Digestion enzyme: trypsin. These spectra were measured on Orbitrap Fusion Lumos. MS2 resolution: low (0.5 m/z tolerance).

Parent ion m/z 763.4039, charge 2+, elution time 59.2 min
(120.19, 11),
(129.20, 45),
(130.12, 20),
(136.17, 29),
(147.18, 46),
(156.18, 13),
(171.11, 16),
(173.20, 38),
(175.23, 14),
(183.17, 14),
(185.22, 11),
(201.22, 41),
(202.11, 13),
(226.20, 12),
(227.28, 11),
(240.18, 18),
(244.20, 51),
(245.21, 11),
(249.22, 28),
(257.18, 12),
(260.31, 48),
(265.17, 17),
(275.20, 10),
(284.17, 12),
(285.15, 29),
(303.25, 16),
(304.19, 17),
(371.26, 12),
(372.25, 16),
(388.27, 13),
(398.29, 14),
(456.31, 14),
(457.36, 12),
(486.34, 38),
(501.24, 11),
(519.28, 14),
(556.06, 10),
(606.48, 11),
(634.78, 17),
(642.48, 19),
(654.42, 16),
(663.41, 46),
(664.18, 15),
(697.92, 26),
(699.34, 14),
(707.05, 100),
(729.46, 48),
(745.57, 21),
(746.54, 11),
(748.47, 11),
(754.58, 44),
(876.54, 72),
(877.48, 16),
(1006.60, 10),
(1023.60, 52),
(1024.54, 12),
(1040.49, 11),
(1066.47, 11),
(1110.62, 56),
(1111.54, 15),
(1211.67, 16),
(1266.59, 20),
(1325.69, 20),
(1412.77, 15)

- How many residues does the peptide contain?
  14 residues long.

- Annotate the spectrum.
  y1+ at 147.18 | y2+ at 260.31 | y4+ at 486.34 | y5+ at 642.48 | y6+ at 729.46 | y7+ at 876.54 | y8+ at 1023.60 | y9+ at 1110.62 | y9++ at 556.06 | y10+ at 1211.67 | y10++ at 606.48 | y11++ at 634.78 | y12+ at 1325.69 | y12++ at 663.41 | y13+ at 1412.77 | y13++ at 707.05 | b2+ at 201.22 | b10+ at 1040.49 | b12+ at 1266.59 | y1-H2O+ at 129.20 | y3-H2O+ at 371.26 | y3-NH3+ at 372.25 | y8-NH3+ at 1006.60 | b2-H2O+ at 183.17 | b3-H2O+ at 240.18 | b5-H2O+ at 398.29 | a2+ at 173.20 | a5+ at 388.27 | prec-H2O++ at 754.58 | imm(F) at 120.19 | y7+ iso1 at 877.48 | y8+ iso1 at 1024.54 | y9+ iso1 at 1111.54

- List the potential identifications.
    ISGGTSFFSRPEIK (confidence 99%)